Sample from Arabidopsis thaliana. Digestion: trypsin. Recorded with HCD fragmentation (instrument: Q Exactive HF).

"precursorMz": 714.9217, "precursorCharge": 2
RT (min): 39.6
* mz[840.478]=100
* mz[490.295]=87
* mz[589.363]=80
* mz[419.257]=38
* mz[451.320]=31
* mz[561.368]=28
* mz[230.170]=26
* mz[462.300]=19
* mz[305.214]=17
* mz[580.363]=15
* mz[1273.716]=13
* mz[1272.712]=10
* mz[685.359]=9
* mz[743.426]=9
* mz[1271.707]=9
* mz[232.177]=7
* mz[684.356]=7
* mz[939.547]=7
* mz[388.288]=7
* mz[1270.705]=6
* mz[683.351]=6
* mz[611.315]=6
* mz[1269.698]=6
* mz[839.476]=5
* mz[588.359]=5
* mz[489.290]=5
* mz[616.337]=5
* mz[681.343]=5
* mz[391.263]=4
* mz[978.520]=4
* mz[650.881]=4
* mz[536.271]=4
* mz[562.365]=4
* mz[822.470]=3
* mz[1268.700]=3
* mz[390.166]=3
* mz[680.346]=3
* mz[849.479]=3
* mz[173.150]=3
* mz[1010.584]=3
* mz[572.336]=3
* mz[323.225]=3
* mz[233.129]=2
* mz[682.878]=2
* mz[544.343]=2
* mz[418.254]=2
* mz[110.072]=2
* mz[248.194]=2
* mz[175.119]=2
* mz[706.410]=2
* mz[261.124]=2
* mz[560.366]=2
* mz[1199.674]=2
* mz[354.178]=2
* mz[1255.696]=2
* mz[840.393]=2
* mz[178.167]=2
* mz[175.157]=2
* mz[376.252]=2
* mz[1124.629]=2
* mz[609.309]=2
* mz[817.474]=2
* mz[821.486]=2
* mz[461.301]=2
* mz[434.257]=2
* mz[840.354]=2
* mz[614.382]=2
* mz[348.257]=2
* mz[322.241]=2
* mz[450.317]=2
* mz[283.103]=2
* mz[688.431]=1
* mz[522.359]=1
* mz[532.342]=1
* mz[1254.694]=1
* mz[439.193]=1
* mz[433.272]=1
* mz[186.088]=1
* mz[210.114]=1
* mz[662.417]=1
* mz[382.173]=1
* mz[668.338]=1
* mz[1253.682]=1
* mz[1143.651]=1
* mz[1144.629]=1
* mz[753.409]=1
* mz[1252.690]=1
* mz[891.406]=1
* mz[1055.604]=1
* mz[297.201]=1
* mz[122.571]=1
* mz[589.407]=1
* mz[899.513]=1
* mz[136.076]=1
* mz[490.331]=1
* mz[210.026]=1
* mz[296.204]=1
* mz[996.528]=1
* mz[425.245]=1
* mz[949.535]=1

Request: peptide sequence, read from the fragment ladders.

At charge 2+, a precursor m/z of 714.9217 gives a neutral mass of 1427.829 Da.

y ladder, read from the C-terminal end, beginning with water plus a proton (19.018):
y1 451.320: +432.302 = K(+304.21)
y2 580.363: +129.043 = E
y3 743.426: +163.063 = Y
y4 840.478: +97.052 = P
y5 939.547: +99.069 = V
y6 1010.584: +71.037 = A
End of the y ladder to MH+: 418.25 = N with the terminal +304.21

b ions read from the N-terminal end; the starting point is a proton (1.007):
b1 419.257: +418.250 = N with the terminal +304.21
b2 490.295: +71.038 = A
b3 589.363: +99.068 = V
b5 849.479: +260.116 = a gap, perhaps L/I + M(+15.99), or P + Y
b6 978.520: +129.041 = E
Last b ion to MH+ minus water: 432.31 = K(+304.21)

Assigned peptide [TMTpro]-NAVPYEK[TMTpro], theoretical mass 1427.827 Da.

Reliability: secure, 99%
Peaks accounted for: 451.32 = y1+ | 580.36 = y2+ | 743.43 = y3+ | 840.48 = y4+ | 939.55 = y5+ | 1010.58 = y6+ | 419.26 = b1+ | 490.30 = b2+ | 589.36 = b3+ | 849.48 = b5+ | 978.52 = b6+ | 822.47 = y4-H2O+ | 572.34 = b3-NH3+ | 391.26 = a1+ | 462.30 = a2+ | 561.37 = a3+ | 821.49 = a5+ | 706.41 = prec-NH3++ | 233.13 = int(PY-CO) | 261.12 = int(PY) | 390.17 = int(PYE) | 136.08 = immonium Y | 305.21 = cleaved tag